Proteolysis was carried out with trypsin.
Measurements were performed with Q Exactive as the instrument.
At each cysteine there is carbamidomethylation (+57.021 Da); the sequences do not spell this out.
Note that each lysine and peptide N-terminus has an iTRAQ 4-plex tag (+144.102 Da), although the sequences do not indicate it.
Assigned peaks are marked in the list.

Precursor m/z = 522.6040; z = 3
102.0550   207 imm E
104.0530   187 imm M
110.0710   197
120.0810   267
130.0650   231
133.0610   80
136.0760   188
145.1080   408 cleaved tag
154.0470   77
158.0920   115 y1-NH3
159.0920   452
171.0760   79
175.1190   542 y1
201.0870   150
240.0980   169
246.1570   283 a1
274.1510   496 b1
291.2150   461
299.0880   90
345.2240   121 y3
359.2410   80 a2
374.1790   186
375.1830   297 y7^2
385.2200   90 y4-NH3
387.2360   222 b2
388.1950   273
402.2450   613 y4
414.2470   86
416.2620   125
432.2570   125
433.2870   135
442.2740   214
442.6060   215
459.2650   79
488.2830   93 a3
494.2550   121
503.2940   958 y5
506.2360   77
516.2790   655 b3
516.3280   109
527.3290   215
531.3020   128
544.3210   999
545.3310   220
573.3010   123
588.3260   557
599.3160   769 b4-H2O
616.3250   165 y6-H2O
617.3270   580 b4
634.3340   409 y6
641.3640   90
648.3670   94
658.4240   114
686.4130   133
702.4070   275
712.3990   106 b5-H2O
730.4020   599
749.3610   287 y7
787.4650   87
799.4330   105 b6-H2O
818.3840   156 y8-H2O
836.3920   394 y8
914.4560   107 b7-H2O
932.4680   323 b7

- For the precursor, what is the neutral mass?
  With 1.00728 as the proton mass, (m/z − 1.00728) × 3 = 1564.790 Da.

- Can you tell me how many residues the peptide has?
  The peptide is 13 residues long.

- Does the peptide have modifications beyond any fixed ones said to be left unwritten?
  No, there is none to report.

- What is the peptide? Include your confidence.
  - ELETLSDMTGGLR (confident)

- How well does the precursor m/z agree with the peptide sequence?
  The m/z calculates to 522.6036, so the error is +0.8 ppm.

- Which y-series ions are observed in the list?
  y1, y3, y4, y5, y6, y7 and y8.

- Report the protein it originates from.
  Calcium-activated chloride channel regulator 3A-1 (Clca3a1, Q9QX15), residues 447 to 459; number of other genes with the same peptide: 2.